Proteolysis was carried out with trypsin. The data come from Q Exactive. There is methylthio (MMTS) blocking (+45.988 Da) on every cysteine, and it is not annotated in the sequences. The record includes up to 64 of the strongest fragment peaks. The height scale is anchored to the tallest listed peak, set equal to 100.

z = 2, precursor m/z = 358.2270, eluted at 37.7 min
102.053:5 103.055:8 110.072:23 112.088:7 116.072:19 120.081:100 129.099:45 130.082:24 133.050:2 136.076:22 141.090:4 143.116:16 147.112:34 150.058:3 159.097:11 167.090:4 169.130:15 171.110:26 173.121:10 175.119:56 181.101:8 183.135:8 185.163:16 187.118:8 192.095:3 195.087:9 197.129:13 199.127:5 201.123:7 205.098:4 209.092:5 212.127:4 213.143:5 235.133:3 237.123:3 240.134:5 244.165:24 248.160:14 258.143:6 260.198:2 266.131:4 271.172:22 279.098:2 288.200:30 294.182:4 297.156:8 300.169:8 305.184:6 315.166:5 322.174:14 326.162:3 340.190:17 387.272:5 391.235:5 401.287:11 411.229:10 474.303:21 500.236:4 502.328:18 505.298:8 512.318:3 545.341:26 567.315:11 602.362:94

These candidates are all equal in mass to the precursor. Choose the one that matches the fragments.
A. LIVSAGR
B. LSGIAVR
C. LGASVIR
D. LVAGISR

(C)
The number of matched b and y ions is 2 for A, 4 for B, 7 for C and 2 for D.

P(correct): 99%
Interpreted peaks:
  112.088 R-NH3 immonium
  143.116 a2
  171.110 b2
  175.119 y1
  240.134 internal ASV-H2O
  258.143 internal ASV
  288.200 y2
  315.166 internal GASV
  387.272 y3
  474.303 y4
  545.341 y5
  602.362 y6